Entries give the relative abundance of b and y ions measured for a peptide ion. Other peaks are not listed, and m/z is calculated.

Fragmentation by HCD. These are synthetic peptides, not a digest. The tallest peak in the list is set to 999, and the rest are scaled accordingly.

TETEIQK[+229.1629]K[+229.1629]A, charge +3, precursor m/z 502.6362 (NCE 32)
BEGIN PEAKS
231.098 <380> <b2>;
332.145 <60> <b3>;
402.789 <180> <y3²⁺>;
447.313 <150> <y2>;
461.188 <50> <b4>;
466.818 <490> <y4²⁺>;
523.360 <480> <y5²⁺>;
587.882 <370> <y6²⁺>;
638.405 <999> <y7²⁺>;
702.927 <50> <y8²⁺>
END PEAKS

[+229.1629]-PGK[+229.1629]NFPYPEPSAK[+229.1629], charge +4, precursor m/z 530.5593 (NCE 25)
BEGIN PEAKS
316.202 <529> <y4²⁺>;
376.276 <94> <y1>;
429.250 <223> <y6²⁺>;
447.313 <106> <y2>;
534.345 <129> <y3>;
631.398 <999> <y4>;
631.869 <517> <b7²⁺>;
744.916 <376> <b9²⁺>;
760.440 <47> <y5>;
857.493 <376> <y6>
END PEAKS

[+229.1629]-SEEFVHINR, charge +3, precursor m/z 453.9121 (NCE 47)
BEGIN PEAKS
175.119 <350> <y1>;
270.156 <150> <y4²⁺>;
289.162 <330> <y2>;
317.202 <350> <b1>;
402.246 <410> <y3>;
446.245 <999> <b2>;
522.267 <90> <y8²⁺>;
539.305 <310> <y4>;
575.287 <989> <b3>;
638.373 <90> <y5>;
722.356 <130> <b4>
END PEAKS

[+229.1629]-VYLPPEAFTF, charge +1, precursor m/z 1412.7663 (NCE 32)
BEGIN PEAKS
267.134 <10> <y2>;
329.239 <230> <b1>;
492.302 <869> <b2>;
605.386 <999> <b3>;
702.439 <60> <b4>;
711.335 <60> <y6>;
808.388 <809> <y7>;
921.472 <20> <y8>;
928.534 <60> <b6>;
999.571 <60> <b7>;
1146.640 <30> <b8>;
1247.687 <20> <b9>
END PEAKS

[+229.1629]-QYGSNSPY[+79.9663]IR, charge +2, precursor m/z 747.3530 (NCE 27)
BEGIN PEAKS
175.119 <999> <y1>;
358.229 <949> <b1>;
521.292 <509> <b2>;
578.314 <180> <b3>;
628.285 <589> <y4>;
665.346 <140> <b4>;
715.317 <509> <y5>;
779.389 <500> <b5>;
829.360 <120> <y6>;
866.421 <709> <b6>;
916.392 <180> <y7>;
973.414 <330> <y8>;
1136.477 <589> <y9>;
1319.587 <410> <b9>
END PEAKS

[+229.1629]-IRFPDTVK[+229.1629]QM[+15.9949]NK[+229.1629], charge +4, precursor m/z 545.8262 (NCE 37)
BEGIN PEAKS
250.181 <156> <b2²⁺>;
323.716 <47> <b3²⁺>;
343.254 <16> <b1>;
372.242 <16> <b4²⁺>;
376.276 <94> <y1>;
429.755 <999> <b5²⁺>;
472.631 <31> <b8³⁺>;
480.279 <47> <b6²⁺>;
490.319 <140> <y2>;
515.317 <62> <b9³⁺>;
561.839 <62> <y5²⁺>;
564.329 <16> <b10³⁺>;
611.373 <47> <y6²⁺>;
637.354 <16> <y3>;
661.897 <187> <y7²⁺>;
765.413 <31> <y4>;
767.937 <31> <y9²⁺>;
772.472 <16> <b9²⁺>;
841.471 <31> <y10²⁺>;
858.503 <16> <b5>;
903.011 <31> <b11²⁺>
END PEAKS